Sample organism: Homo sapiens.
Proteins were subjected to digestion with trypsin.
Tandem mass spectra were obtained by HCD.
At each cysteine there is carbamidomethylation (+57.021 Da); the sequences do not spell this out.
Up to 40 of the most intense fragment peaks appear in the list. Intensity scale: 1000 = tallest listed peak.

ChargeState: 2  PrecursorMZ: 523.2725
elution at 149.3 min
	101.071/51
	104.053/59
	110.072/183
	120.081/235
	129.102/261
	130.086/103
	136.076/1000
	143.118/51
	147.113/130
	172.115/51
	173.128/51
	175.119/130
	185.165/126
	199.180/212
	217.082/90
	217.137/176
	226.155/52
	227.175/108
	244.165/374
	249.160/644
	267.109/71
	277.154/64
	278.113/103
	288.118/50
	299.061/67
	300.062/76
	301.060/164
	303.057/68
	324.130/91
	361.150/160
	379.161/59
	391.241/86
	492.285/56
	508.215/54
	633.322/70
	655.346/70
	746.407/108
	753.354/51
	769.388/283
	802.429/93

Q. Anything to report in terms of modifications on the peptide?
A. No, nothing to report.

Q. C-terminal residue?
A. Residue: lysine (K).

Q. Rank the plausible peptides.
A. {"YINYTFPK": "confident"}

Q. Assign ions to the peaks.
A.
147.113	y1 +K
244.165	y2 +P
492.285	y4 +TF
655.346	y5 +Y
769.388	y6 +N
277.154	b2 +YI
129.102	y1-H2O
130.086	y1-NH3
226.155	y2-H2O
249.160	a2
278.113	int. NY
361.150	int. NYT-H2O
379.161	int. NYT
120.081	immonium F
136.076	immonium Y

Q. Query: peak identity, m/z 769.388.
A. m/z: 769.388 | Ion: y6 | Description: the last 6 residues (NYTFPK), charge 1+